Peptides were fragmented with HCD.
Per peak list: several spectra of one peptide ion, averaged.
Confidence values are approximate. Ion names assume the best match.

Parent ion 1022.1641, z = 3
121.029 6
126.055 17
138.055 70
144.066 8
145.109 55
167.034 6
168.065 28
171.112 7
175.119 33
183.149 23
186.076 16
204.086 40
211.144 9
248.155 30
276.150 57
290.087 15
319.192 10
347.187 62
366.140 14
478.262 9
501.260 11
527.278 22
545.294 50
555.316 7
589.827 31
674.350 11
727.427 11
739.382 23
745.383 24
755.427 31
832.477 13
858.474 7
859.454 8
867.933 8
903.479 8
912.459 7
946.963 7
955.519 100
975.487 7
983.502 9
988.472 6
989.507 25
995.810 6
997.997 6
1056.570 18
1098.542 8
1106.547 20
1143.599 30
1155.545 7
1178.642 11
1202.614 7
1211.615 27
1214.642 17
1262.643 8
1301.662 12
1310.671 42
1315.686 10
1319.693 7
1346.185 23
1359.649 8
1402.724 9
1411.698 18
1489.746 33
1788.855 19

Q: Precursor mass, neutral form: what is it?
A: 3063.470 Da; that is (m/z − 1.00728) times 3.

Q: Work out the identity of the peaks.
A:
* 175.119 = y1
* 674.350 = y5
* 745.383 = y6
* 858.474 = y7
* 955.519 = y8
* 478.262 = y8++
* 1056.570 = y9
* 1143.599 = y10
* 1214.642 = y11
* 1315.686 = y12
* 1402.724 = y13
* 1489.746 = y14
* 1788.855 = y17
* 1155.545 = y21++
* 1359.649 = y25++
* 276.150 = b1
* 347.187 = b2
* 545.294 = b4
* 755.427 = b6
* 555.316 = b9++
* 1106.547 = y21-H3PO4++
* 1310.671 = y25-H3PO4++
* 1346.185 = y26-H3PO4++
* 527.278 = b4-H2O
* 1178.642 = b10-H3PO4
* 589.827 = b10-H3PO4++
* 739.382 = b13-H3PO4++
* 912.459 = b17-H3PO4++
* 1211.615 = b23-H3PO4++
* 248.155 = a1
* 319.192 = a2
* 727.427 = a6
* 989.507 = p-H3PO4+++
* 183.149 = int PI-CO
* 211.144 = int PI
* 145.109 = intact tag

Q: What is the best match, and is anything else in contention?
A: [+144.1021]-MAPTPIPTRS[+79.9663]PSDSSTASTPIAEQIER
Chance of being right: 0.95